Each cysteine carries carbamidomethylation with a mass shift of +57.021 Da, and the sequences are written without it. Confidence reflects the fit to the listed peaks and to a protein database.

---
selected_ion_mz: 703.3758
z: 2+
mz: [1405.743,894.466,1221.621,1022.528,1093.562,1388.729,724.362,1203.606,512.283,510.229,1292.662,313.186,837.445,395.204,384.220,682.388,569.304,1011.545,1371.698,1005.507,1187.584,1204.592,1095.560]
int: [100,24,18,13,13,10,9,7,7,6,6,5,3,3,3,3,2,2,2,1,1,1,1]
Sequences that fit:
1. IAQAQGLK(hib)DGYR, 0.90
Modifications: hydroxyisobutyrylation on K8
Molecular formula: C61H100N18O20
Precursor mass error: +0.7 ppm
Taxon: Mus musculus
Precursor neutral mass: 1404.737 Da
Residues whose order the peaks leave open: G10-R12
Peak labels: y3 at 395.204, y4 at 510.229, y5 at 724.362, y6 at 837.445, y7 at 894.466, y8 at 1022.528, y9 at 1093.562, y10 at 1221.621, y11 at 1292.662, b3 at 313.186, b4 at 384.220, b5 at 512.283, b6 at 569.304, b7 at 682.388, b9 at 1011.545, y8-NH3 at 1005.507, y10-H2O at 1203.606, y10-NH3 at 1204.592, parent at 1405.743

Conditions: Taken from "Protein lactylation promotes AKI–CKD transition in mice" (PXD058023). The sample was taken from Mus musculus. Sample details: material: kidney. enzyme=trypsin. Instrument of acquisition: timsTOF Pro. Fragments with a clear isotope pattern were recalculated as singly charged ions.